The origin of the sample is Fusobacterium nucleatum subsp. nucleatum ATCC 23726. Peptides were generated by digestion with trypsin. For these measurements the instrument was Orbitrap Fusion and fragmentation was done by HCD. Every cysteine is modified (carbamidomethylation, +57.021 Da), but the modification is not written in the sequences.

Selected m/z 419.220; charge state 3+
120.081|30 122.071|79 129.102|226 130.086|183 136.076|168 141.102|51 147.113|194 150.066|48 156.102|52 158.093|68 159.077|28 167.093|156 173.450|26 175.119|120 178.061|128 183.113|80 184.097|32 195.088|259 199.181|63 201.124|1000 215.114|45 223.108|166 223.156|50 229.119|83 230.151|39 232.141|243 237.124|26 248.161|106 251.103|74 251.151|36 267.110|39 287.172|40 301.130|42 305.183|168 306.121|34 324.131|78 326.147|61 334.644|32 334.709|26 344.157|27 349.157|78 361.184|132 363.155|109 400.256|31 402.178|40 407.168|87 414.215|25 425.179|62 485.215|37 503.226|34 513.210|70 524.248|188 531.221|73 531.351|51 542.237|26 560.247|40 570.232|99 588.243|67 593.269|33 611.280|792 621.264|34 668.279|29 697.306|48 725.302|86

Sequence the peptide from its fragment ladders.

The neutral mass calculated from the precursor m/z 419.220 and charge 3+ is 1254.638 Da.

From the C-terminus, the y series, with water plus one proton (19.018) as its origin:
y1 147.113: +128.095 = K
y2 248.161: +101.048 = T
y3 305.183: +57.022 = G
y5 531.351: +226.168 = tentatively L/I + L/I
Gap from the last y ion to MH+: 724.29 = a gap (residues unknown)

b ladder, starting at 1.007 for a proton, read from the N-terminus:
b2 195.088: +194.081 = maybe G + H; order not shown
b3 324.131: +129.043 = E
b4 425.179: +101.048 = T
b5 588.243: +163.064 = Y
b6 725.302: +137.059 = H

So far the sequence reads <gap 194.081>ETYH<gap 226.168>GTK, with masses in place of the unread parts.

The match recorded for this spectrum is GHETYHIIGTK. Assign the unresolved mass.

The gap of 194.081 is GH, calculated 194.080.
The gap of 226.168 is II, calculated 226.168.
Calculated mass 1254.636 Da; observed 1254.638 Da.

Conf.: very strong, 99%
Explained peaks:
- 147.113: y1
- 248.161: y2
- 305.183: y3
- 531.351: y5
- 334.709: y6++
- 195.088: b2
- 324.131: b3
- 425.179: b4
- 588.243: b5
- 725.302: b6
- 363.155: b6++
- 129.102: y1-H2O
- 130.086: y1-NH3
- 230.151: y2-H2O
- 287.172: y3-H2O
- 400.256: y4-H2O
- 201.124: y4-NH3++
- 306.121: b3-H2O
- 407.168: b4-H2O
- 570.232: b5-H2O
- 167.093: a2
- 560.247: a5
- 697.306: a6
- 159.077: GT internal
- 223.156: HI-CO internal
- 251.151: HI internal
- 267.110: HE internal
- 301.130: YH internal
- 402.178: TYH internal
- 414.215: YHI internal
- 531.221: HETY internal
- 136.076: Imm-Y